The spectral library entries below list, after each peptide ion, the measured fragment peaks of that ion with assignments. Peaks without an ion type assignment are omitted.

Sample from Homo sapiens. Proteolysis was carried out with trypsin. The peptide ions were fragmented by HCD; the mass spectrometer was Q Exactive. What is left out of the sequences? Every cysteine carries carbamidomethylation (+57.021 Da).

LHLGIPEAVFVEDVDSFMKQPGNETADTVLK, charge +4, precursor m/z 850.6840
{1272.641, 11} = y12+; {1255.615, 16} = y12-NH3+; {1235.592, 12} = y22++; {1162.056, 15} = y21++; {1144.581, 100} = y11+;
{1112.522, 25} = y20++; {1077.606, 39} = b10+; {1048.002, 17} = y19++; {1047.529, 11} = y10+; {940.954, 22} = y17++;
{930.538, 92} = b9+; {883.442, 13} = y16++; {831.470, 63} = b8+; {760.433, 19} = b7+; {747.422, 18} = y7+;
{646.375, 10} = y6+; {572.794, 19} = y11++; {539.307, 15} = b10++; {534.338, 66} = b5+; {506.344, 13} = a5+;
{491.212, 12} = FVED internal; {465.773, 18} = b9++; {460.312, 15} = y4+; {421.255, 19} = b4+; {416.239, 22} = b8++;
{364.233, 9} = b3+; {344.144, 10} = VED internal; {298.139, 13} = PEA internal; {260.196, 14} = y2+; {260.142, 11} = MK internal;
{251.150, 18} = b2+; {247.144, 17} = VF internal; {219.149, 21} = VF-CO internal; {147.112, 10} = y1+; {129.102, 26} = y1-H2O+;
{120.081, 79} = imm. F
Confidence in the match: 99%

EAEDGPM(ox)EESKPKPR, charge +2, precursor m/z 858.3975
{1387.654, 5} = y12+ isotope; {1386.656, 5} = y12+; {1322.660, 6} = y12-CH4SO+; {1271.639, 9} = y11+; {1214.616, 11} = y10+;
{1207.643, 9} = y11-CH4SO+; {1150.617, 12} = y10-CH4SO+; {970.529, 17} = y8+; {849.390, 63} = prec-H2O++; {841.482, 20} = y7+;
{826.397, 100} = prec-CH4SO++; {793.875, 7} = y14++; {758.357, 14} = y13++; {749.349, 6} = y13-H2O++; {726.356, 9} = y13-CH4SO++;
{712.443, 26} = y6+; {693.835, 19} = y12++; {661.836, 9} = y12-CH4SO++; {636.322, 81} = y11++; {627.815, 4} = y11-NH3++;
{625.413, 11} = y5+; {607.812, 18} = y10++; {604.323, 47} = y11-CH4SO++; {575.814, 12} = y10-CH4SO++; {497.318, 67} = y4+;
{484.163, 5} = b5-H2O+; {312.118, 6} = b3-H2O+; {272.171, 28} = y2+; {201.087, 7} = b2+; {183.076, 8} = b2-H2O+;
{175.119, 5} = y1+; {173.092, 6} = a2+; {155.080, 5} = GP internal; {102.055, 4} = a1+
Confidence in the match: 99%